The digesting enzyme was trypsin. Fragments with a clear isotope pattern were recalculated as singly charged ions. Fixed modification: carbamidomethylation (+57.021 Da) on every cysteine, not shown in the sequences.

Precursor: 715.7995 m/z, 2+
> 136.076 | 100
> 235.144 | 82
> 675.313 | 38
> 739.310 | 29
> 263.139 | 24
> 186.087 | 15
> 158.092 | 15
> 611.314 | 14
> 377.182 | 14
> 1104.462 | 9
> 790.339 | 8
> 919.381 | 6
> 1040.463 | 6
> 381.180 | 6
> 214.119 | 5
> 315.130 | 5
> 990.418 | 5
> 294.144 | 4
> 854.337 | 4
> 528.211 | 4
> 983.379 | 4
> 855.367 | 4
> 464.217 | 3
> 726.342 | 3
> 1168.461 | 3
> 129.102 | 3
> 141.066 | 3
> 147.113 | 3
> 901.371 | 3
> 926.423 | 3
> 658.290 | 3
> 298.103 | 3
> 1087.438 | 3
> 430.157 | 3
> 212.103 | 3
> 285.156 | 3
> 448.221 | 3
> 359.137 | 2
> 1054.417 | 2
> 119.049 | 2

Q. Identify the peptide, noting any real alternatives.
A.
1. YVNAEDPNM(+15.99)SM(+15.99)K [99%]

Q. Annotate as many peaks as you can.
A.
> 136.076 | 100 immonium Y
> 235.144 | 82 a2
> 675.313 | 38 y6-CH4SO
> 739.310 | 29 y6
> 263.139 | 24 b2
> 186.087 | 15 int(NA)
> 158.092 | 15 int(NA-CO)
> 611.314 | 14 unknown
> 377.182 | 14 b3
> 1104.462 | 9 y10-CH4SO
> 790.339 | 8 y7-CH4SO
> 919.381 | 6 y8-CH4SO
> 1040.463 | 6 unknown
> 381.180 | 6 y3
> 214.119 | 5 int(VN)
> 315.130 | 5 int(NAE)
> 990.418 | 5 y9-CH4SO
> 294.144 | 4 unknown
> 854.337 | 4 y7
> 528.211 | 4 y4
> 983.379 | 4 y8
> 855.367 | 4 unknown
> 464.217 | 3 y4-CH4SO
> 726.342 | 3 unknown
> 1168.461 | 3 y10
> 129.102 | 3 y1-H2O
> 141.066 | 3 unknown
> 147.113 | 3 y1
> 901.371 | 3 unknown
> 926.423 | 3 unknown
> 658.290 | 3 unknown
> 298.103 | 3 unknown
> 1087.438 | 3 unknown
> 430.157 | 3 int(NAED)
> 212.103 | 3 int(PN)
> 285.156 | 3 int(VNA)
> 448.221 | 3 b4
> 359.137 | 2 int(PNM(+15.99))
> 1054.417 | 2 y9
> 119.049 | 2 unknown

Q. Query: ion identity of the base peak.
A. m/z 136.076 is identified as immonium Y, representing the immonium ion of tyrosine.

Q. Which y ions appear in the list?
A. y1, y3, y4, y6, y7, y8, y9 and y10.

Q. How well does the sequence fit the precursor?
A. The error is -0.6 ppm, given a calculated m/z of 715.8000.

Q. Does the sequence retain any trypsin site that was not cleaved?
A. No site was missed.